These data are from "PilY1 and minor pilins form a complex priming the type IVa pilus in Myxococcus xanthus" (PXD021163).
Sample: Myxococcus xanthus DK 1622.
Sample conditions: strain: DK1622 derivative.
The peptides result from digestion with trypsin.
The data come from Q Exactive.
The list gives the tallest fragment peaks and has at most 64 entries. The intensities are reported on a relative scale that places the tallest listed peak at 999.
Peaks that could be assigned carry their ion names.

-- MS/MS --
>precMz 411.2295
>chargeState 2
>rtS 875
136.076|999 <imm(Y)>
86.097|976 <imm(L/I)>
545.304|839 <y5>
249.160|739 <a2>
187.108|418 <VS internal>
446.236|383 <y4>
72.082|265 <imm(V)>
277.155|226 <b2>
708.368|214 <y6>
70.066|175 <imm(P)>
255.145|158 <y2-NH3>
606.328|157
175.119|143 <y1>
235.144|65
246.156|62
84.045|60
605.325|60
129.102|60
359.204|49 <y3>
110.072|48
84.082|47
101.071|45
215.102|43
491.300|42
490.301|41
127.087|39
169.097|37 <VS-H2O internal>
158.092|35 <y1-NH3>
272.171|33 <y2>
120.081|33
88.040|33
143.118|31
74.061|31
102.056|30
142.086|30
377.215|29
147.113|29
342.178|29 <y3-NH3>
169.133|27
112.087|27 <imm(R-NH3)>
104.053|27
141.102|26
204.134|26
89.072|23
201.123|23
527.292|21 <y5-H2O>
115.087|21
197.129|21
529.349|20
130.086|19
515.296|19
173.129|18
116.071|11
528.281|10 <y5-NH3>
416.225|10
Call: LYVSSPR 99%
Formula: C37H60N10O11 | Calculated mass: 820.4443 Da | Error: +0.2 ppm | Matched intensity: 82% | Source protein: Lipoprotein (MXAN_0022, Q1DGB8) | Protein positions: 116-122 | Taxon: Myxococcus xanthus